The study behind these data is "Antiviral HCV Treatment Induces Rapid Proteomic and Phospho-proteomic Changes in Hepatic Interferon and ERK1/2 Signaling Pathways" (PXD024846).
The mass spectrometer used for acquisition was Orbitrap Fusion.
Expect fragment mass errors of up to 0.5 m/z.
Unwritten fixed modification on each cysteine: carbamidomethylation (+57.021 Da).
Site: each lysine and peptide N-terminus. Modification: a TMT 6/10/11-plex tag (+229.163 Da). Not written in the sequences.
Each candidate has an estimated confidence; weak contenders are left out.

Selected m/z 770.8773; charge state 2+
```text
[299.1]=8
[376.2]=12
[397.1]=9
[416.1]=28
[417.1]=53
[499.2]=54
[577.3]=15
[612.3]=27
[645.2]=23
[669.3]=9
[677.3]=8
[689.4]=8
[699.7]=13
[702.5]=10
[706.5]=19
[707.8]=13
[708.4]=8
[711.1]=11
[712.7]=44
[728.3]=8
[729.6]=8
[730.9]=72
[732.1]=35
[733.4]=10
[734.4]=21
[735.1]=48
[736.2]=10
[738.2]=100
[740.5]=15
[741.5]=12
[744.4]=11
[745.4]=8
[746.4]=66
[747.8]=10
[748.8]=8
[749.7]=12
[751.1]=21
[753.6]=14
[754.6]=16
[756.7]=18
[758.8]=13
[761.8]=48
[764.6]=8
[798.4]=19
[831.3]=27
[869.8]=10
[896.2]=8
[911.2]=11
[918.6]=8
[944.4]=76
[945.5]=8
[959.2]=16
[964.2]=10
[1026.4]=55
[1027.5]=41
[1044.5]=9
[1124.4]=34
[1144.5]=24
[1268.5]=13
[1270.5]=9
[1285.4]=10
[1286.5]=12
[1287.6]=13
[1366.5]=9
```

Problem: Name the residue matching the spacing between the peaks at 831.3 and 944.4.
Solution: Peak-to-peak difference 113.1; matches leucine or isoleucine (L/I), residue mass 113.1.

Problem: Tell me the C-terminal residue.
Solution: It is arginine (R).

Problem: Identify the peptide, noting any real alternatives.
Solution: ADT[Phospho]LGELDLER - 0.99

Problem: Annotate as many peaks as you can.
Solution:
* 944.4 = y8+
* 1026.4 = b8-H3PO4+
* 499.2 = b3-H3PO4+
* 417.1 = y3+
* 761.8 = prec-H2O++
* 1124.4 = b8+
* 416.1 = b2+
* 612.3 = b4-H3PO4+
* 831.3 = y7+
* 645.2 = y5+
* 798.4 = b6-H3PO4+
* 1268.5 = b10-H3PO4+
* 669.3 = b5-H3PO4+
* 1366.5 = b10+
* 896.2 = b6+
* 945.5 = y8+ isotope

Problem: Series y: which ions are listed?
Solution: y3, y5, y7 and y8.

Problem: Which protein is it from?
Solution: Acyl-coenzyme A thioesterase 1 (ACOT1, Q86TX2), residues 54 to 64; number of other genes with the same peptide: 1.

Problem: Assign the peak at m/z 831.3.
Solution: mz=831.3; ion=y7+; description=the last 7 residues (GELDLER), charge 1+

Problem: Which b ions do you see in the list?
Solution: b2, b6, b8 and b10.